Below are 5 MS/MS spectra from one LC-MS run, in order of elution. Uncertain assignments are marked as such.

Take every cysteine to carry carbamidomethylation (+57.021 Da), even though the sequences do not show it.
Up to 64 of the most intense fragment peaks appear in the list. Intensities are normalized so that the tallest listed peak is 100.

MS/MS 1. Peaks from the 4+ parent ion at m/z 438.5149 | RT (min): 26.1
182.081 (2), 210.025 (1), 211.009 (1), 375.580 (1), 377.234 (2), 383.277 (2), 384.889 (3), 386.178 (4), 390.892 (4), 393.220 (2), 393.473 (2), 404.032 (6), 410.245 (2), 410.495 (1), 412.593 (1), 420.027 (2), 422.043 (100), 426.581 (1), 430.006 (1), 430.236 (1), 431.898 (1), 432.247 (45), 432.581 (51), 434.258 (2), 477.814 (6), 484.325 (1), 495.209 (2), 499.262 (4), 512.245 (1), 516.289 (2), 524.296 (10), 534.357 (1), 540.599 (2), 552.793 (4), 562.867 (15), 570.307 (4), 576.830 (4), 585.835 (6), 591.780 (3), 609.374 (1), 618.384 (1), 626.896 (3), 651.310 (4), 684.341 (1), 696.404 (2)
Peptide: RDNIQGITKPAIRRL
ID confidence: high
Ion assignments:
182.081 2 ?
210.025 1 ?
211.009 1 ?
375.580 1 y10+++
377.234 2 ?
383.277 2 ?
384.889 3 ?
386.178 4 b3+
390.892 4 ?
393.220 2 ?
393.473 2 ?
404.032 6 ?
410.245 2 ?
410.495 1 ?
412.593 1 ?
420.027 2 ?
422.043 100 ?
426.581 1 ?
430.006 1 ?
430.236 1 ?
431.898 1 ?
432.247 45 ?
432.581 51 ?
434.258 2 p-NH3++++
477.814 6 y8++
484.325 1 ?
495.209 2 ?
499.262 4 b4+
512.245 1 ?
516.289 2 ?
524.296 10 ?
534.357 1 y9++
540.599 2 ?
552.793 4 ?
562.867 15 y10++
570.307 4 ?
576.830 4 ?
585.835 6 ?
591.780 3 ?
609.374 1 ?
618.384 1 y11-NH3++
626.896 3 y11++
651.310 4 ?
684.341 1 b6+
696.404 2 ?

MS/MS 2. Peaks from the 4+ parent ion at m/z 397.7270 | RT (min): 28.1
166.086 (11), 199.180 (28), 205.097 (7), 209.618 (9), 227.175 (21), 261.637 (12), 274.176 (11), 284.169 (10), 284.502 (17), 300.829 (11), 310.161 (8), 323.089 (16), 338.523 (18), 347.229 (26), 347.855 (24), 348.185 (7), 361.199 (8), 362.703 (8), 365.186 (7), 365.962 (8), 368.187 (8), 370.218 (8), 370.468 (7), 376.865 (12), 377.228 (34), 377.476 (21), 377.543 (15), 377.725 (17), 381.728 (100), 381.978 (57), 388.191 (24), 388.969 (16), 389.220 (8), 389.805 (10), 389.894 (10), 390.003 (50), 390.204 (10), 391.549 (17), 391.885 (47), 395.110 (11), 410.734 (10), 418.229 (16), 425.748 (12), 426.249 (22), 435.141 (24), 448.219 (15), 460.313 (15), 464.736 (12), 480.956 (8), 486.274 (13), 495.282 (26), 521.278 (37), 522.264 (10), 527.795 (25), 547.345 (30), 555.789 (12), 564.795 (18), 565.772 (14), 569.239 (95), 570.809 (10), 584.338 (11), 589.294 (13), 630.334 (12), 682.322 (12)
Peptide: M[Oxidation]SKTNRPPLSLSKL
ID confidence: high
Ion assignments:
166.086 11 ?
199.180 28 ?
205.097 7 ?
209.618 9 ?
227.175 21 ?
261.637 12 ?
274.176 11 y5++
284.169 10 ?
284.502 17 ?
300.829 11 ?
310.161 8 b8+++
323.089 16 ?
338.523 18 ?
347.229 26 y3+
347.855 24 b9+++
348.185 7 ?
361.199 8 ?
362.703 8 ?
365.186 7 ?
365.962 8 ?
368.187 8 ?
370.218 8 ?
370.468 7 ?
376.865 12 b10+++
377.228 34 ?
377.476 21 ?
377.543 15 ?
377.725 17 ?
381.728 100 p-CH4SO++++
381.978 57 p-CH4SO++++ M+1
388.191 24 ?
388.969 16 ?
389.220 8 ?
389.805 10 ?
389.894 10 ?
390.003 50 ?
390.204 10 ?
391.549 17 ?
391.885 47 ?
395.110 11 ?
410.734 10 ?
418.229 16 ?
425.748 12 ?
426.249 22 ?
435.141 24 ?
448.219 15 ?
460.313 15 y4+
464.736 12 b8++
480.956 8 y13+++
486.274 13 b13+++
495.282 26 ?
521.278 37 b9++
522.264 10 ?
527.795 25 ?
547.345 30 y5+
555.789 12 b10-H2O++
564.795 18 b10++
565.772 14 ?
569.239 95 ?
570.809 10 ?
584.338 11 ?
589.294 13 ?
630.334 12 ?
682.322 12 ?

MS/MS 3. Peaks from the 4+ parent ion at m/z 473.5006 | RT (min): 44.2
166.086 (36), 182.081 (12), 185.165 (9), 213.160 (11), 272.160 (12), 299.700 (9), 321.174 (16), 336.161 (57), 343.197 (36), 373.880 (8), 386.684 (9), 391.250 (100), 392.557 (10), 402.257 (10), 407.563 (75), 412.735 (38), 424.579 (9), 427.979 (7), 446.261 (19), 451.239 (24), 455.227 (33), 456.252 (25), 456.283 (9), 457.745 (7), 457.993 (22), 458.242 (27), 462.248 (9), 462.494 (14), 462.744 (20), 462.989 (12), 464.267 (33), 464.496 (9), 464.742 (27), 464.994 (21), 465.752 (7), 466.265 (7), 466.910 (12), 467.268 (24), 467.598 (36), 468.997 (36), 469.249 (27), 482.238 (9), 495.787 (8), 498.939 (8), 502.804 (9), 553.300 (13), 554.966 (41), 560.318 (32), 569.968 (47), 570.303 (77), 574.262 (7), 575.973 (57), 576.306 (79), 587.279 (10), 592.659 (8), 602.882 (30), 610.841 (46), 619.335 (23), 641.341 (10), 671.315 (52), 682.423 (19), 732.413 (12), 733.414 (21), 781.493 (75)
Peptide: KEHRINIIDTPGHVDF
ID confidence: high
Ion assignments:
166.086 36 y1+
182.081 12 ?
185.165 9 ?
213.160 11 ?
272.160 12 ?
299.700 9 ?
321.174 16 ?
336.161 57 y6++
343.197 36 ?
373.880 8 b9+++
386.684 9 y7++
391.250 100 ?
392.557 10 ?
402.257 10 ?
407.563 75 b10+++
412.735 38 ?
424.579 9 ?
427.979 7 ?
446.261 19 b7++
451.239 24 ?
455.227 33 ?
456.252 25 ?
456.283 9 ?
457.745 7 ?
457.993 22 ?
458.242 27 ?
462.248 9 ?
462.494 14 ?
462.744 20 ?
462.989 12 ?
464.267 33 ?
464.496 9 ?
464.742 27 ?
464.994 21 ?
465.752 7 ?
466.265 7 ?
466.910 12 ?
467.268 24 ?
467.598 36 ?
468.997 36 p-H2O++++
469.249 27 p-NH3++++
482.238 9 ?
495.787 8 ?
498.939 8 ?
502.804 9 b8++
553.300 13 ?
554.966 41 ?
560.318 32 b9++
569.968 47 ?
570.303 77 ?
574.262 7 y5+
575.973 57 b15+++
576.306 79 b15+++ M+1
587.279 10 ?
592.659 8 ?
602.882 30 ?
610.841 46 b10++
619.335 23 ?
641.341 10 ?
671.315 52 y6+
682.423 19 ?
732.413 12 ?
733.414 21 ?
781.493 75 ?

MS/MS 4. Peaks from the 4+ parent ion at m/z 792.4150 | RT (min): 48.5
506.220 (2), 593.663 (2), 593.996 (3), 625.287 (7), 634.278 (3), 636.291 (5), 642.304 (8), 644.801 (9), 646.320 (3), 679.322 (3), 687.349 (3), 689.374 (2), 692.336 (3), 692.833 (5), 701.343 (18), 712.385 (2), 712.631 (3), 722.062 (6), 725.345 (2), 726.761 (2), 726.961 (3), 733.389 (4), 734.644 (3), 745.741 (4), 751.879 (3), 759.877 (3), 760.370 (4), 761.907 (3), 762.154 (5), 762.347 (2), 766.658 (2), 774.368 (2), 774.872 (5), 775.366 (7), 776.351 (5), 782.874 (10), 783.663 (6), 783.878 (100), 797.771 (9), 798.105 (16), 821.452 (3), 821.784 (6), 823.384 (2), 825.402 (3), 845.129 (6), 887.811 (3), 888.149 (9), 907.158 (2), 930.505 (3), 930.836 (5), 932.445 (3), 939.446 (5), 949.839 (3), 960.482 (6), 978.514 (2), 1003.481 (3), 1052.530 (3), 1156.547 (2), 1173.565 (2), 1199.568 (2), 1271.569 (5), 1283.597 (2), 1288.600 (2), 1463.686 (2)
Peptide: ARASLNEIRAARQAGAAAGTGAVAGVAAGAGAGSQS
ID confidence: high
Ion assignments:
506.220 2 y6+
593.663 2 b18+++
593.996 3 b18+++ M+1
625.287 7 ?
634.278 3 y8+
636.291 5 ?
642.304 8 ?
644.801 9 ?
646.320 3 ?
679.322 3 ?
687.349 3 ?
689.374 2 ?
692.336 3 ?
692.833 5 ?
701.343 18 ?
712.385 2 ?
712.631 3 ?
722.062 6 b23+++
725.345 2 ?
726.761 2 ?
726.961 3 ?
733.389 4 ?
734.644 3 ?
745.741 4 b24+++
751.879 3 ?
759.877 3 ?
760.370 4 ?
761.907 3 ?
762.154 5 ?
762.347 2 ?
766.658 2 ?
774.368 2 ?
774.872 5 ?
775.366 7 ?
776.351 5 y10+
782.874 10 ?
783.663 6 ?
783.878 100 ?
797.771 9 b26+++
798.105 16 b26+++ M+1
821.452 3 b27+++
821.784 6 b27+++ M+1
823.384 2 ?
825.402 3 ?
845.129 6 b28+++
887.811 3 b30+++
888.149 9 b30+++ M+1
907.158 2 ?
930.505 3 b32+++
930.836 5 b32+++ M+1
932.445 3 y12+
939.446 5 ?
949.839 3 ?
960.482 6 ?
978.514 2 b34+++
1003.481 3 y13+
1052.530 3 ?
1156.547 2 ?
1173.565 2 ?
1199.568 2 ?
1271.569 5 ?
1283.597 2 ?
1288.600 2 ?
1463.686 2 ?

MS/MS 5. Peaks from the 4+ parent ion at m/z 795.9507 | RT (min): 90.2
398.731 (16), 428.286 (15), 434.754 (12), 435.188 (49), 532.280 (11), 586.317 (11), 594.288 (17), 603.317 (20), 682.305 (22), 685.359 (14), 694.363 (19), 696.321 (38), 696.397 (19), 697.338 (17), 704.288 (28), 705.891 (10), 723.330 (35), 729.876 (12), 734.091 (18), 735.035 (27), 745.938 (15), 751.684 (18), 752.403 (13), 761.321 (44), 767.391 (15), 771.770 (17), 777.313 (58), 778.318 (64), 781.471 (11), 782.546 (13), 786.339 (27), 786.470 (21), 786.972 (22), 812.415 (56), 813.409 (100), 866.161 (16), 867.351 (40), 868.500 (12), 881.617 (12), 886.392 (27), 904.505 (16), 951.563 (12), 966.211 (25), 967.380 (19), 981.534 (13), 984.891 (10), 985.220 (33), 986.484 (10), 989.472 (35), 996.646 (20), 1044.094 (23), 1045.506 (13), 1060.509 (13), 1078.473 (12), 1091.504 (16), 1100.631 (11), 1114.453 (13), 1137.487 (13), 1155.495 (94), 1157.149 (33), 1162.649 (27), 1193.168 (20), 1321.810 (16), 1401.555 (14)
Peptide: RTGQIVNVPVGPGTLGRVVDALGQPIDGKGPL
ID confidence: low
Ion assignments:
398.731 16 y8++
428.286 15 ?
434.754 12 b8++
435.188 49 ?
532.280 11 ?
586.317 11 y6+
594.288 17 ?
603.317 20 ?
682.305 22 ?
685.359 14 ?
694.363 19 ?
696.321 38 ?
696.397 19 b21+++
697.338 17 ?
704.288 28 ?
705.891 10 ?
723.330 35 ?
729.876 12 ?
734.091 18 b22+++
735.035 27 ?
745.938 15 ?
751.684 18 ?
752.403 13 b7-NH3+
761.321 44 ?
767.391 15 ?
771.770 17 y24+++
777.313 58 ?
778.318 64 ?
781.471 11 ?
782.546 13 ?
786.339 27 ?
786.470 21 ?
786.972 22 ?
812.415 56 ?
813.409 100 ?
866.161 16 ?
867.351 40 ?
868.500 12 b8+
881.617 12 ?
886.392 27 ?
904.505 16 ?
951.563 12 ?
966.211 25 ?
967.380 19 ?
981.534 13 y10+
984.891 10 b30+++
985.220 33 b30+++ M+1
986.484 10 ?
989.472 35 ?
996.646 20 ?
1044.094 23 b21++
1045.506 13 ?
1060.509 13 ?
1078.473 12 ?
1091.504 16 ?
1100.631 11 b22++
1114.453 13 ?
1137.487 13 ?
1155.495 94 ?
1157.149 33 y24++
1162.649 27 ?
1193.168 20 b24++
1321.810 16 ?
1401.555 14 ?

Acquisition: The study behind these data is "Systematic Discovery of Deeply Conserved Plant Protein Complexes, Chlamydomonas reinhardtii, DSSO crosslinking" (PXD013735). The sample originates from Chlamydomonas reinhardtii. Recorded for this sample: run type: fraction series; strain: UTEX 90; material: whole-cell native extract; treatment: DSSO crosslinking (0.5 mM, 1 hour); extract: size exclusion chromatography fraction of native extract; fraction: SEC fraction 14. For digestion, chymotrypsin was used. Peptides were fragmented with CID and the spectra were recorded on Orbitrap Fusion Lumos.